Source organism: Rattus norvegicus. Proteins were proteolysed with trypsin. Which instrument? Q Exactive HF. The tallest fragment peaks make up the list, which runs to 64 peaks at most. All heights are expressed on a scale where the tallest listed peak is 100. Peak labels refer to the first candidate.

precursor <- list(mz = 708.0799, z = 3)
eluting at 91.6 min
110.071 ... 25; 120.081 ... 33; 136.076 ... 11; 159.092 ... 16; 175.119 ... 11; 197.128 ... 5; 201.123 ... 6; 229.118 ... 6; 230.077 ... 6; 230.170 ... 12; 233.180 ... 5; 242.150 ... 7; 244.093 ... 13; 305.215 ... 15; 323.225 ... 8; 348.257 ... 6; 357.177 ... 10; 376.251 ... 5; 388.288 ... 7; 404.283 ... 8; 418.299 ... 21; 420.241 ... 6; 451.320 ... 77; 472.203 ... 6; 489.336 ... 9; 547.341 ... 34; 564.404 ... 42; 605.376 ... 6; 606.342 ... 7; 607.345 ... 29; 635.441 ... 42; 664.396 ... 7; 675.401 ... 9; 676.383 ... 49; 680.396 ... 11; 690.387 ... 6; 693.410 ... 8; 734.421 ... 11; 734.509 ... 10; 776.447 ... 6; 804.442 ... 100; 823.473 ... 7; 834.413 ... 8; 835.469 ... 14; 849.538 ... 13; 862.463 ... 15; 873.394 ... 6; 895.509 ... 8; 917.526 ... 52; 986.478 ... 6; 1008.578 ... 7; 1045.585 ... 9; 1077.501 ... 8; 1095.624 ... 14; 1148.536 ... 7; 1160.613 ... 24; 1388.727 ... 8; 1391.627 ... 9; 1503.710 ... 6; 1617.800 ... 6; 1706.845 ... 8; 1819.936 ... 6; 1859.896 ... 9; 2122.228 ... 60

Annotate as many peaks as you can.
201.123 [int(DL-CO)], 229.118 [int(DL)], 242.150 [int(QL)], 244.093 [int(QD)], 305.215 [tag ion], 357.177 [int(LQD)], 418.299 [b_1], 451.320 [y_1], 472.203 [int(QDLD)], 547.341 [b_2], 564.404 [y_2], 635.441 [y_3], 676.383 [b_3], 734.509 [y_4], 776.447 [a_4], 804.442 [b_4], 849.538 [y_5], 917.526 [b_5], 1045.585 [b_6], 1160.613 [b_7], 1388.727 [b_9], 2122.228 [parent]

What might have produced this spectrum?
[+304.2071]-LEEQLQDLDVALK[+304.2071], probability 0.99

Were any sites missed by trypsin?
No missed sites.

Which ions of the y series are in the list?
y1, y2, y3, y4 and y5.

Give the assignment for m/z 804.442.
Peak at m/z 804.442, assigned b_4: the first 4 residues (LEEQ), charge 1+.